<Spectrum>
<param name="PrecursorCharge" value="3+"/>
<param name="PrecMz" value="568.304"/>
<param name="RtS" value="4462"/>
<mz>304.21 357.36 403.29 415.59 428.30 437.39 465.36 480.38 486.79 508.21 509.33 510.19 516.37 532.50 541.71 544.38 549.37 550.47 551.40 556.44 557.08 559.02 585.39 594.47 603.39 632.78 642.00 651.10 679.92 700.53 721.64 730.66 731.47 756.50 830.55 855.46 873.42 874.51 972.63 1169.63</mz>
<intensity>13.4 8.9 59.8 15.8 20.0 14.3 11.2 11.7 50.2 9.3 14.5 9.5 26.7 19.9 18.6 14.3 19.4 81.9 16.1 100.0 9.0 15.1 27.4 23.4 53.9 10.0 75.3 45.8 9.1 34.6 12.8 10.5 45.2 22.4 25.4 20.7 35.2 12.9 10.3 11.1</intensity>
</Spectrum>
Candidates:
1) N(deam)GATGTIGTVVQSLVER | 95%
Mods: deamidation on N1
Molecular formula: C71H123N21O27
Calculated monoisotopic mass: 1701.8897 Da
Bond coverage: 10 of 16
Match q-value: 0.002
Explained peaks: y2 at 304.21 | y3 at 403.29 | b10-H2O++ at 428.30 | b10++ at 437.39 | y8++ at 465.36 | b11++ at 486.79 | y4 at 516.37 | y10++ at 544.38 | y5-H2O or b13-H2O++ at 585.39 | b13++ at 594.47 | y5 at 603.39 | b14-H2O++ at 642.00 | b14++ at 651.10 | y13++ at 679.92 | b15++ at 700.53 | y14-H2O++ at 721.64 | y14++ at 730.66 | y6 at 731.47 | y7 at 830.55 | b10-H2O at 855.46 | b10 at 873.42 | b10 13C at 874.51 | b11 at 972.63 | b13-H2O at 1169.63

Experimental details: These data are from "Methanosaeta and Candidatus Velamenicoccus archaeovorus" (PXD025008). Recorded for this sample: run type: fraction series; organism: Methanosaeta and Candidatus Velamenicoccus archaeovorus (enrichment culture); material: cells; medium: methanogenic medium with limonene as carbon source; fraction: gel slice 02. Protease for the digest: trypsin. Mass spectrometer: LTQ Orbitrap Velos. Fragmentation method: CID. Low-resolution MS/MS; allow 0.5 m/z on fragment masses.